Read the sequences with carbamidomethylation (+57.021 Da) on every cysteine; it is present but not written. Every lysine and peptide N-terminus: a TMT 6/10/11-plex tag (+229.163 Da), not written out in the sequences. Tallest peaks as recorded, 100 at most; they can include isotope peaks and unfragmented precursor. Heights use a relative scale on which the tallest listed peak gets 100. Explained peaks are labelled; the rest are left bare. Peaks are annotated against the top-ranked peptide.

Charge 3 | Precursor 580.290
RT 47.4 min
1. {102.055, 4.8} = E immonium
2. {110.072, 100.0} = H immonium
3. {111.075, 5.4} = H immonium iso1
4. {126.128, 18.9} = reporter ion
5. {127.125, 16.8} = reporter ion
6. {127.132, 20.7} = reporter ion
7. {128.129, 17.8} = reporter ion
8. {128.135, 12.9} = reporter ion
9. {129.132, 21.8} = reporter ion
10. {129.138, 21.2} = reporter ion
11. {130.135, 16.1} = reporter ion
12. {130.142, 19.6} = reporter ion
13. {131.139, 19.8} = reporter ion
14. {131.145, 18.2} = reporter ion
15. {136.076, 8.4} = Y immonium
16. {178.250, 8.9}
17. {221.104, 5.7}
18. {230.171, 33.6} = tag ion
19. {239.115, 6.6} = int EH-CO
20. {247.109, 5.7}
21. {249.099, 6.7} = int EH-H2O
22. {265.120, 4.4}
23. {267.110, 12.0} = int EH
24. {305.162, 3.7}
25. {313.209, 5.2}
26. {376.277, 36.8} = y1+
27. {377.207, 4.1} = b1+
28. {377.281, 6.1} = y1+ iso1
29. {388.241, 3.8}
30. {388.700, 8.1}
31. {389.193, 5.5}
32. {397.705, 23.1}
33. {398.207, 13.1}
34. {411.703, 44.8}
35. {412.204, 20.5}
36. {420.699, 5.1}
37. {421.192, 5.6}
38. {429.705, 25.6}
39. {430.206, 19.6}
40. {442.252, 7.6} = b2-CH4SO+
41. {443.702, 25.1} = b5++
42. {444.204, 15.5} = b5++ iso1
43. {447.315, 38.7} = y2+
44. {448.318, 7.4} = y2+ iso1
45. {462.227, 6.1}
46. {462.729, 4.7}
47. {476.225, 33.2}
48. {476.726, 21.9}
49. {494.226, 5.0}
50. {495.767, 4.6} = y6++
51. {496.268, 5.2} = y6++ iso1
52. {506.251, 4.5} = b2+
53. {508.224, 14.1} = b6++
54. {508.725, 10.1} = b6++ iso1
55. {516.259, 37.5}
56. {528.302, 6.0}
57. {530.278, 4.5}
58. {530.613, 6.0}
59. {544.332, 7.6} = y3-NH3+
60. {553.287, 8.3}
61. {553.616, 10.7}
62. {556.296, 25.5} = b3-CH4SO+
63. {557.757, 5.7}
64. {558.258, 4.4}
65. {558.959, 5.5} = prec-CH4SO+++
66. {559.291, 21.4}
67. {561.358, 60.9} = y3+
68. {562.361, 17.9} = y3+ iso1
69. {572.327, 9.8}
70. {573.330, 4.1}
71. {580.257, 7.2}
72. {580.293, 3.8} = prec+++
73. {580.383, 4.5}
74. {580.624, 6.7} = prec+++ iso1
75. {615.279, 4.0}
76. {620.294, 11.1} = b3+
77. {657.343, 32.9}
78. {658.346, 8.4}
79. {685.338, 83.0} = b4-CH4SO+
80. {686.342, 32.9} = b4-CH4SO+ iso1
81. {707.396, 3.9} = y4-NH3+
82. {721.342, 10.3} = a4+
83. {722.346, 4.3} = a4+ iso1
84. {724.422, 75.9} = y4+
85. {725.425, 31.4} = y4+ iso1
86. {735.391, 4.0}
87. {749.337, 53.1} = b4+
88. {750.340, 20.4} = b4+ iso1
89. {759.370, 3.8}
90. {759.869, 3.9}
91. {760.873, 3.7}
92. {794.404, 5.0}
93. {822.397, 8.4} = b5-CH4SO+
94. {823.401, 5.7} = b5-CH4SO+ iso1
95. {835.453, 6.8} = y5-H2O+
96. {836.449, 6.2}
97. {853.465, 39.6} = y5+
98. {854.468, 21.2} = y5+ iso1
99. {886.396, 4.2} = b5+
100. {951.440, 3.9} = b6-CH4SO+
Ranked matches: {"M[Oxidation]ENEHEYNAK": 0.99}
Modified residues: oxidation on M1 | Calculated monoisotopic mass: 1737.8398 Da | Bonds covered: 9 of 9 | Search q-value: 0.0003 | Observed mass: 1737.848 Da | Order not fixed by the main ion series: none

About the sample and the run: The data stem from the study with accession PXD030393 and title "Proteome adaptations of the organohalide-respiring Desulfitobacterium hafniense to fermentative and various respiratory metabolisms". The specimen is from Desulfitobacterium hafniense DCB-2. The protein sample was treated with trypsin for digestion. Instrument: Orbitrap Fusion Lumos, HCD.